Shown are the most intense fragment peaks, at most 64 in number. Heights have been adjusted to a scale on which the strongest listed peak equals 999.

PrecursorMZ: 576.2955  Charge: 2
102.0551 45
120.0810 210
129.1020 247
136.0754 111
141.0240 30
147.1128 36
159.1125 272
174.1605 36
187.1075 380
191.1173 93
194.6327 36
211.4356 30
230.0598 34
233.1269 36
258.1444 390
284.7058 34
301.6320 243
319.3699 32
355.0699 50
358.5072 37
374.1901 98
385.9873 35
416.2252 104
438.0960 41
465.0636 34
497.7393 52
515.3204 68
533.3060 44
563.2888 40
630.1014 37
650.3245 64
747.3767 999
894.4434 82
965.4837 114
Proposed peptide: SVAFPSFPSGR 99%
Calculated monoisotopic mass: 1150.5771 Da
Error: -0.6 ppm
Explained intensity: 66%
Stretches of unproven order: S1-V2, P8-R11
Peaks accounted for:
120.08: immonium F
159.11: a2
187.11: b2
258.14: b3
374.19: y7 2+
416.23: y4
563.29: y5
650.32: y6
747.38: y7
894.44: y8
965.48: y9

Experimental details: The sample is from Xenopus laevis. Sample conditions: material: calvaria bone (frontoparietal); time: stage NF60 (metamorphic tadpole). Enzymatic digestion was performed using trypsin. The instrument was Q Exactive HF-X. Fragment m/z values are singly charged equivalents where a charge could be assigned, and as recorded otherwise.